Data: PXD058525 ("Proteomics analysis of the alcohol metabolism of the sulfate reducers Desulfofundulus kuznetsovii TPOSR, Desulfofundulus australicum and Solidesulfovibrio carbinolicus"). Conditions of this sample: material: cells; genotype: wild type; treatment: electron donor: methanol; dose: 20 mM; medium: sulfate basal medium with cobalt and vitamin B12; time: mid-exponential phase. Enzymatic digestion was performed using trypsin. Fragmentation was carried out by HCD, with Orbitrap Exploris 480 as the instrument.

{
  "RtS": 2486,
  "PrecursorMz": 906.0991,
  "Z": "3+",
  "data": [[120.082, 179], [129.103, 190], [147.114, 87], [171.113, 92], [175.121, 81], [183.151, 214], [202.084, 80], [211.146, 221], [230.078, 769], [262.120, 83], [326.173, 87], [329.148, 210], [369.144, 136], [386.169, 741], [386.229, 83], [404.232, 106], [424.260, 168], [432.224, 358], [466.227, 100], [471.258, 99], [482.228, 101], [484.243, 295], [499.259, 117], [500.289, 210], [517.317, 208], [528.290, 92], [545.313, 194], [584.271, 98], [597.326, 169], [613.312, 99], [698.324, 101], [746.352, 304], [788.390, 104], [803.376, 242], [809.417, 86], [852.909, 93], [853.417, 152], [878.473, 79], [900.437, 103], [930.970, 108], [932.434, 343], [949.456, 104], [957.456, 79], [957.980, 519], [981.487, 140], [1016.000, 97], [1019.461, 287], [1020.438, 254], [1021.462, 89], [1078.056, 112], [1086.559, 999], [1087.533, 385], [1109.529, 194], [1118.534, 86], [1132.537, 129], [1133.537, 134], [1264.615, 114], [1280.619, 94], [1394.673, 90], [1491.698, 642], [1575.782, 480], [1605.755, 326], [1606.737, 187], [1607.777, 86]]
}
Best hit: DNVGISTDPIVNPN(+0.98)FISPHNFMMR, 0.70
Measured neutral mass: 2715.275 Da
Identified fragments:
ion	m/z
b2	230.078
b4	386.169
y12	1491.698
y16++	957.980
y7	932.434
y13	1605.755
y12++	746.352
y8	1019.461
y13++	803.376
internal PI	211.146
internal PI-CO	183.151
b3	329.148
y19++	1109.529
F immonium	120.082
internal PIVN	424.260
y14++ isotope	853.417
b4-NH3	369.144
y9 isotope	1133.537
y9	1132.537
b5	499.259
y16-NH3++	949.456
parent-NH3+++	900.437
y5	698.324
b5-NH3	482.228
a5	471.258
y4	584.271
y14++	852.909
internal GI	171.113
internal DPI	326.173
internal NF	262.120
y1	175.121
a2	202.084